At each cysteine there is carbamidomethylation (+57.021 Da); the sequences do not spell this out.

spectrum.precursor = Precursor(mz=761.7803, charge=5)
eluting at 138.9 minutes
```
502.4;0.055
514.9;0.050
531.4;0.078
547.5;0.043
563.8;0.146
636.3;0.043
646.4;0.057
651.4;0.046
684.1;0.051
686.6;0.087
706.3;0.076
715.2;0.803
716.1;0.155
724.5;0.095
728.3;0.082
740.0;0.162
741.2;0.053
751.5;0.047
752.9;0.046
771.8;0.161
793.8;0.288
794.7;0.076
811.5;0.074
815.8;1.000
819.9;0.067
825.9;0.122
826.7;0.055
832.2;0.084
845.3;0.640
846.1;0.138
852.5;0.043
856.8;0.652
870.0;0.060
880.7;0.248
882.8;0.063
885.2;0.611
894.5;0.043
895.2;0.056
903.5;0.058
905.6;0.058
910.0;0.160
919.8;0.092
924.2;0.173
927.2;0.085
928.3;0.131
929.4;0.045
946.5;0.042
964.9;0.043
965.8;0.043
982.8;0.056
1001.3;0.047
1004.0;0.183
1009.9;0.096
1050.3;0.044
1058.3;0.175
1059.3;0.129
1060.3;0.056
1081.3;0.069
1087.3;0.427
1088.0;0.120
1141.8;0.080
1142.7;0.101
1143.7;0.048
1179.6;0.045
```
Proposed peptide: LGVNYSYDDATLLKDADYVFLGTKPHDFDALATR 0.99
Modifications: none | Chemical formula: C173H258N42O55 | Calculated mass: 3803.8683 Da | Mass error: -0.8 ppm | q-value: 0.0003 | Protein: Pyrroline-5-carboxylate reductase (proC, Q99TZ0) | Position in protein: 48-81 | Species: Staphylococcus aureus | Order not shown by the fragments: L1-Y5, S6-L12, L13-D17, F20-L21, T23-K24, P25-F28, A30-R34
Fragment annotation:
715.2  y13^2
845.3  y15^2
1087.3  y29^3
928.3  b17^2
1142.7  y10
1009.9  b18^2
686.6  y12^2
832.2  y22^3
531.4  y5
646.4  y6
1143.7  y10 iso1

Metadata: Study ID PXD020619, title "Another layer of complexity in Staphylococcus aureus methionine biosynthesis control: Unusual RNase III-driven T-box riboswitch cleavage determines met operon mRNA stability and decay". The sample derives from Staphylococcus aureus subsp. aureus str. Newman. Proteolysis: trypsin. Which fragmentation method? CID. Fragment masses are of low resolution, good to about 0.5 m/z.